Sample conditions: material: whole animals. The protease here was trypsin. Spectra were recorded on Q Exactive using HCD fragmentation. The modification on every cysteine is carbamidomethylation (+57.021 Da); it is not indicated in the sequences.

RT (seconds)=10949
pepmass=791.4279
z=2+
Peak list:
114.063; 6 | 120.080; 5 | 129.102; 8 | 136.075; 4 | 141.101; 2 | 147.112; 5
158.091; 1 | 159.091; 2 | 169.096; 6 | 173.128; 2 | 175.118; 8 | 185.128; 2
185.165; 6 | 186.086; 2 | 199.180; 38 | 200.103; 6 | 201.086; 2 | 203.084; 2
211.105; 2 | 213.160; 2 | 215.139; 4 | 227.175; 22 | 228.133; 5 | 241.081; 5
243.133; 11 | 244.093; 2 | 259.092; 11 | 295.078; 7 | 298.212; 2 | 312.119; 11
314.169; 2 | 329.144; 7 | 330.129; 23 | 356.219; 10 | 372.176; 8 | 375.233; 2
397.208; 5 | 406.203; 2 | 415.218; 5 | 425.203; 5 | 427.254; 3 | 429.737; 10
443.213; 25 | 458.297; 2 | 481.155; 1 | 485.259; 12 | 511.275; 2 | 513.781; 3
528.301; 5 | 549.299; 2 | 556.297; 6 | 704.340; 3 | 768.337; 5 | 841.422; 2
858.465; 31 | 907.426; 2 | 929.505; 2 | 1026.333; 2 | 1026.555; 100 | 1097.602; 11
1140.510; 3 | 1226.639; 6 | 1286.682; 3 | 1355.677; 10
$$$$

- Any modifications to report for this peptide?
  None.

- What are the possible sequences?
    IIEEAPAPGLSESIR (confidence 99%)

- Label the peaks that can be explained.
  175.118 y1
375.233 y3
858.465 y8
429.737 y8++
929.505 y9
1026.555 y10
513.781 y10++
1097.602 y11
549.299 y11++
1226.639 y12
1355.677 y13
227.175 b2
356.219 b3
485.259 b4
556.297 b5
158.091 y1-NH3
199.180 a2
528.301 a5
141.101 int(AP-CO)
169.096 int(AP)
201.086 int(EA)
215.139 int(IE-CO)
241.081 int(EE-H2O)
243.133 int(IE)
259.092 int(EE)
312.119 int(EEA-H2O)
330.129 int(EEA)
372.176 int(IEE)
443.213 int(IEEA)

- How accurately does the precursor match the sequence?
  The mass error is +0.2 ppm, as the calculated m/z is 791.4278.

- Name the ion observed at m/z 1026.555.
  The peak at m/z 1026.555 is the ion y10, which here means the last 10 residues (PAPGLSESIR), charge 1+.